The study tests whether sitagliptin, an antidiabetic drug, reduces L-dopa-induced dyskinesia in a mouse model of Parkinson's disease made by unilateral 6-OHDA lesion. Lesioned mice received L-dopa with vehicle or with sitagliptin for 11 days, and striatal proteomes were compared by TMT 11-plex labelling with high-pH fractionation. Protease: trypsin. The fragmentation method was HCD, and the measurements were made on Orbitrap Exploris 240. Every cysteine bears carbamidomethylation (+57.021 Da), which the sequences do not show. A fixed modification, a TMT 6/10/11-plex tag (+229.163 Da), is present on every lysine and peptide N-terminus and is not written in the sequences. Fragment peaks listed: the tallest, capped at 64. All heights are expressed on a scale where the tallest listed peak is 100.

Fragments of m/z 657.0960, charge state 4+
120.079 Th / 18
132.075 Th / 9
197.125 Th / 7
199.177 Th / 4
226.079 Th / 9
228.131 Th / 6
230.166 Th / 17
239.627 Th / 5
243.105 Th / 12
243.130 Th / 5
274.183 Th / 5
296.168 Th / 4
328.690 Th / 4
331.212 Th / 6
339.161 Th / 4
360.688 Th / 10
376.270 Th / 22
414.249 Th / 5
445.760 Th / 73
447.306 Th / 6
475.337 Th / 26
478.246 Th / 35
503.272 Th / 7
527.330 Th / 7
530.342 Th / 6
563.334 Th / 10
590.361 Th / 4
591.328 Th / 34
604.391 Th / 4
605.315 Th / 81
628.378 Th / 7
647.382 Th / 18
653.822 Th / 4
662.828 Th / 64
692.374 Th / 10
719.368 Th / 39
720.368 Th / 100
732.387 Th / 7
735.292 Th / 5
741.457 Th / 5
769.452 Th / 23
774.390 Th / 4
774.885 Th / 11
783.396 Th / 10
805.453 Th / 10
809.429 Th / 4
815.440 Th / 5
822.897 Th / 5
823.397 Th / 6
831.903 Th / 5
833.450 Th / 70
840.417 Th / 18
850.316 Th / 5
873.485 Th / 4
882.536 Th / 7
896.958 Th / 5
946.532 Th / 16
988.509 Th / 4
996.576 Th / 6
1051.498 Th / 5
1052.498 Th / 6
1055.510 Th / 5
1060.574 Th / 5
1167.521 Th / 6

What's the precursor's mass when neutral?
Evaluating 4 × (m/z − 1.00728) gives 2624.355 Da.

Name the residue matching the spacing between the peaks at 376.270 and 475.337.
gap=99.067; residue=valine (V); residue mass=99.068

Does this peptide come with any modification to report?
Yes, oxidation on M2.

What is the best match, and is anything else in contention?
1. TM(+15.99)LELLNQLDGFDSRGDVK (99%)

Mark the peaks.
720.368 b4 | 605.315 y9²⁺ | 445.760 y6²⁺ | 833.450 b5 | 662.828 y10²⁺ | 719.368 y11²⁺ | 478.246 b2 | 591.328 b3 | 475.337 y2 | 769.452 b5-CH4SO | 376.270 y1 | 840.417 y13²⁺ | 647.382 y4 | 120.079 F immonium | 230.166 tag ion | 946.532 b6 | 243.105 internal NQ | 774.885 y12-NH3²⁺ | 692.374 a4 | 805.453 a5 | 783.396 y12²⁺ | 563.334 a3 | 503.272 y7²⁺ | 882.536 b6-CH4SO | 527.330 b3-CH4SO | 331.212 b1 | 996.576 b7-CH4SO | 228.131 internal LN | 1060.574 b7 | 896.958 y14²⁺ | 831.903 y13-NH3²⁺ | 243.130 internal LE | 414.249 b2-CH4SO | 815.440 b5-H2O | 988.509 y7-NH3 | 873.485 y6-NH3 | 774.390 y12-H2O²⁺ | 653.822 y10-H2O²⁺ | 590.361 y3